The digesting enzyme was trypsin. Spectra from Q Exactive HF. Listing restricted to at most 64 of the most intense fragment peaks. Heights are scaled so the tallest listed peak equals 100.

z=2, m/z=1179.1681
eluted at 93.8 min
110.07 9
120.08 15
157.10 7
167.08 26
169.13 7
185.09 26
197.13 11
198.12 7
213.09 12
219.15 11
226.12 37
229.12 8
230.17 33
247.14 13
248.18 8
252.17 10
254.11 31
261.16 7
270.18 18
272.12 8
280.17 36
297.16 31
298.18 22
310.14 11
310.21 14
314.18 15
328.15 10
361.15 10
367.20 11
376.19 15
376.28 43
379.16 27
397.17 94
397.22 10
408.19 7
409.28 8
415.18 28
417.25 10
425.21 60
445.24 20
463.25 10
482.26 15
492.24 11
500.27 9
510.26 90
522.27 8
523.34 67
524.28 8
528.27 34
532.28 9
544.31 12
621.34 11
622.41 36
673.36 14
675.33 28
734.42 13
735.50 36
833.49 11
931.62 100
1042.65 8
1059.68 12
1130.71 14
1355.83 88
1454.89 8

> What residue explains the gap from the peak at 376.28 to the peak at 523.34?
The interval measures 147.06 and matches phenylalanine (F), residue mass 147.07.

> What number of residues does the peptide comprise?
19 residues.

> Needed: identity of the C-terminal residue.
Lysine, K.

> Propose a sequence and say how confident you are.
1) (+42.01)-TSPSIFVEVPQAQPVLVFK(+229.16) (near certain)

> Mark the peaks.
376.28 y1 | 523.34 y2 | 622.41 y3 | 735.50 y4 | 931.62 y6 | 1059.68 y7 | 1130.71 y8 | 1355.83 y10 | 1454.89 y11 | 328.15 b3 | 415.18 b4 | 528.27 b5 | 675.33 b6 | 1042.65 y7-NH3 | 833.49 y13-NH3²⁺ | 213.09 b2-H2O | 310.14 b3-H2O | 397.17 b4-H2O | 510.26 b5-H2O | 500.27 a5 | 157.10 internal-SP-CO | 167.08 internal-SP-H2O | 169.13 internal-VP-CO | 185.09 internal-SP | 197.13 internal-VP | 198.12 internal-PQ-CO | 219.15 internal-FV-CO | 226.12 internal-PQ | 229.12 internal-VE | 247.14 internal-FV | 254.11 internal-SPS-H2O | 261.16 internal-IF | 272.12 internal-SPS | 280.17 internal-PSI-H2O | 297.16 internal-PQA | 298.18 internal-PSI | 310.21 internal-PVL | 376.19 internal-FVE | 409.28 internal-PVLV | 425.21 internal-PQAQ | 445.24 internal-PSIF | 522.27 internal-PQAQP | 544.31 internal-PSIFV | 621.34 internal-PQAQPV | 673.36 internal-PSIFVE | 120.08 imm F | 230.17 intact tag

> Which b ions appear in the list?
b3, b4, b5 and b6.

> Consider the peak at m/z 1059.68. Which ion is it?
Peak at m/z 1059.68, assigned y7: the last 7 residues (QPVLVFK), charge 1+.

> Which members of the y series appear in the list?
y1, y2, y3, y4, y6, y7, y8, y10 and y11.

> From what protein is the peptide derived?
Aspartate aminotransferase, cytoplasmic (GOT1, P08906), residues 2 to 20.